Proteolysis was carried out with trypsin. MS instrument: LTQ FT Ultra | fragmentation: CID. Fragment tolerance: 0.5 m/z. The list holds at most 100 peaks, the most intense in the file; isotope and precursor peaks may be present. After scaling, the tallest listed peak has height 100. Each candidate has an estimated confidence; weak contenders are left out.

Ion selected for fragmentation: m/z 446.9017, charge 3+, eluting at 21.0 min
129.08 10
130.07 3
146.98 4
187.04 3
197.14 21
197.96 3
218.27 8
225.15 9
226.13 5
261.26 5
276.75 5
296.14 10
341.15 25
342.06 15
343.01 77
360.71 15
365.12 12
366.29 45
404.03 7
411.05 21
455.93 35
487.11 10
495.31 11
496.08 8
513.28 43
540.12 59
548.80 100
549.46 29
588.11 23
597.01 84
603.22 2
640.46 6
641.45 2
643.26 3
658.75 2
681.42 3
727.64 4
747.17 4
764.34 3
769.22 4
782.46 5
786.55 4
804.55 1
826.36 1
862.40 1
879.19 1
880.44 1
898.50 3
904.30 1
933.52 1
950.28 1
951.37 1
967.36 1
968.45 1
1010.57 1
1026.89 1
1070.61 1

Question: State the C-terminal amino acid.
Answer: Lysine, K.

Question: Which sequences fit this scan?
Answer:
* EIADKTEKYNK (confidence 0.99)

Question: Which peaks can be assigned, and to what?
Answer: 129.08 -> y1-H2O, 146.98 -> y1, 225.15 -> b2-H2O, 261.26 -> y2, 276.75 -> y4^2, 296.14 -> b3-H2O, 341.15 -> y5^2, 343.01 -> y8^3, 366.29 -> y9^3, 404.03 -> y10^3, 411.05 -> b4-H2O, 455.93 -> y7^2, 513.28 -> y8^2, 540.12 -> b9^2, 548.80 -> y9^2, 597.01 -> b10^2, 640.46 -> b6-H2O, 641.45 -> b6-H2O M+1, 681.42 -> y5, 764.34 -> y6-H2O, 782.46 -> y6, 898.50 -> b8-NH3

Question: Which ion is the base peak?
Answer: m/z 548.80 is due to y9^2, that is, the last 9 residues (ADKTEKYNK), charge 2+.

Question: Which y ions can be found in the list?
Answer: y1, y2, y4, y5, y6, y7, y8, y9 and y10.